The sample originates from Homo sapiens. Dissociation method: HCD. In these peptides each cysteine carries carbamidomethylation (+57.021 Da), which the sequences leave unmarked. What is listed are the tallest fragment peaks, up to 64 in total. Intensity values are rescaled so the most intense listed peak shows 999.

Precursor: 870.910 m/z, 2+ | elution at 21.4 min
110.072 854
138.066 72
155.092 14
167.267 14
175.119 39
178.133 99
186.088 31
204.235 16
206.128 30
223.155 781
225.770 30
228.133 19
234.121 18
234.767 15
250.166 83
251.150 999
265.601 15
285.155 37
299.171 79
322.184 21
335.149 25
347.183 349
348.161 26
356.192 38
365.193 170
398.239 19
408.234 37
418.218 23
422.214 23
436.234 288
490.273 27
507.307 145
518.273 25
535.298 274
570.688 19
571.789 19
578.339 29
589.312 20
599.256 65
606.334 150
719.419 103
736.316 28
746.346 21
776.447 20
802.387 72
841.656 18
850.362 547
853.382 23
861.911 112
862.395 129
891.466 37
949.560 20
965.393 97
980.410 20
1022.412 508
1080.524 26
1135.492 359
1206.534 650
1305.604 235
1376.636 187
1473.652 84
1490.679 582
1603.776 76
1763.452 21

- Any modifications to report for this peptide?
  No, none to report.

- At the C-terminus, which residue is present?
  Arginine, R.

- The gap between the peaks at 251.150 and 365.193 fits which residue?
  The two peaks differ by 114.043; this matches asparagine (N), residue mass 114.043.

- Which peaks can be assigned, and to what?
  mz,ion
110.072,Imm-H
175.119,y_1
186.088,internal NA
223.155,a_2
228.133,internal LN
251.150,b_2
285.155,internal NAV
299.171,internal LNA
335.149,y_2
347.183,b_3-H2O
356.192,internal NAVA
365.193,b_3
398.239,internal LNAV
408.234,a_4
418.218,b_4-H2O
436.234,b_4
507.307,a_5
518.273,b_5-NH3
535.298,b_5
571.789,b_12++
578.339,a_6
589.312,b_6-NH3
599.256,y_4
606.334,b_6
719.419,b_7
736.316,y_5
776.447,b_8
802.387,y_15++
850.362,y_7
861.911,p-H2O++
862.395,p-NH3++
891.466,b_9
965.393,y_8
1022.412,y_9
1135.492,y_10
1206.534,y_11
1305.604,y_12
1376.636,y_13
1473.652,y_14-NH3
1490.679,y_14
1603.776,y_15

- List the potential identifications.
    HLNAVALGDGGHYTCR [90%]

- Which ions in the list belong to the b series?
  b2, b3, b4, b5, b6, b7, b8, b9 and b12.

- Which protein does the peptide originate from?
  Alpha-1B-glycoprotein (A1BG, P04217), residues 265 to 280.

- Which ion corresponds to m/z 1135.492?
  What appears at m/z 1135.492 is y_10, namely the last 10 residues (LGDGGHYTCR), charge 1+.

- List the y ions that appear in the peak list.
  y1, y2, y4, y5, y7, y8, y9, y10, y11, y12, y13, y14 and y15.